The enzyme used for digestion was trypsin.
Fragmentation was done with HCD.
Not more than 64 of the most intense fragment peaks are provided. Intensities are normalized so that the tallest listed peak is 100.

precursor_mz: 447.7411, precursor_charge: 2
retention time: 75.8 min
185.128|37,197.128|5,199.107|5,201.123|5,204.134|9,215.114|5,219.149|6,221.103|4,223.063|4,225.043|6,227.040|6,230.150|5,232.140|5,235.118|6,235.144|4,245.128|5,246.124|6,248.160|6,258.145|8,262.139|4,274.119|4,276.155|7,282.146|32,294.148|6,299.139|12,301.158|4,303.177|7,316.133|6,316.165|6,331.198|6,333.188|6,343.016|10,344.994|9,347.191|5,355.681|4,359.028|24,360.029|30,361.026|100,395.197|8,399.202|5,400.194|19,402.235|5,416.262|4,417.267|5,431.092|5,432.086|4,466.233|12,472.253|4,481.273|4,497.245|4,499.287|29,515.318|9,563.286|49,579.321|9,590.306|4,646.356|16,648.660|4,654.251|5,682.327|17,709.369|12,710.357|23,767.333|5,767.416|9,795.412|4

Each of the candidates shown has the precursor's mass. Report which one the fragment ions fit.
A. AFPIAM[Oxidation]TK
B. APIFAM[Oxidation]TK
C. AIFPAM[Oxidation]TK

C, namely AIFPAM[Oxidation]TK.

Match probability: 99%
What each peak is:
- 185.13: b2
- 230.15: y2-H2O
- 248.16: y2
- 282.15: y5^2
- 316.13: PAM[Oxidation] internal
- 316.17: FPA internal
- 331.20: y3-CH4SO
- 355.68: y6^2
- 395.20: y3
- 402.24: y4-CH4SO
- 466.23: y4
- 499.29: y5-CH4SO
- 563.29: y5
- 646.36: y6-CH4SO
- 710.36: y6